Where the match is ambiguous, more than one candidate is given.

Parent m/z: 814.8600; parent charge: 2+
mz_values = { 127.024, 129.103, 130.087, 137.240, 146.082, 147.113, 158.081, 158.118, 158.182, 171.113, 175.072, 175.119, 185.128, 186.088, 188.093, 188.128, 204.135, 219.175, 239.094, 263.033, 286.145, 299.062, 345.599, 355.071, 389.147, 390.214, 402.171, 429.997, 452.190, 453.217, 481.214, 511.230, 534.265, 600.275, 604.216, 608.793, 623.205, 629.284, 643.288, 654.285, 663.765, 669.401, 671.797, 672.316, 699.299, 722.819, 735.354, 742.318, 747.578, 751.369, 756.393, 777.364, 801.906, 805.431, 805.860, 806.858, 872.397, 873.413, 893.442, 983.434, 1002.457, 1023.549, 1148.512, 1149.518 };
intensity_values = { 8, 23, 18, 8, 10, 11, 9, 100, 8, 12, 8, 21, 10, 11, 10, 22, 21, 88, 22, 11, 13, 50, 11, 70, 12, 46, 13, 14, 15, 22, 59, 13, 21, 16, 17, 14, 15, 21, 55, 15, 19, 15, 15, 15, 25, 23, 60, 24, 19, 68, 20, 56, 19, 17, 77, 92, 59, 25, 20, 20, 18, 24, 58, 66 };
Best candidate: GQTGHFEGSGHGSWGK - secure, 99%
Elemental formula: C70H97N23O23
Calculated mass: 1627.7128 Da
Precursor mass error: -4.5 ppm
Explained intensity: 32%
Cleavages seen: 9 of 15
Protein: E3 ubiquitin-protein ligase RNF10 (RNF10, Q8N5U6)
Taxon: Homo sapiens
Neutral mass: 1627.705 Da
Order taken from the database: G1-Q2, F6-E7, G8-H11, G12-S13
Fragment annotation: 129.10 is y1-H2O, 130.09 is y1-NH3, 147.11 is y1, 186.09 is b2, 204.14 is y2, 390.21 is y3, 453.22 is a5, 481.21 is b5, 534.27 is y5, 643.29 is y12++, 671.80 is y13++, 805.86 is p-H2O++, 872.40 is y9, 983.43 is y10-H2O, 1148.51 is y11, 1149.52 is y11 M+1

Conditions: This one is from Homo sapiens. Sample conditions: run type: fraction series; strain: HEK293; material: cells; dose: 250 µg peptide; fraction: 06. Cleavage enzyme: trypsin. Fragmentation = HCD.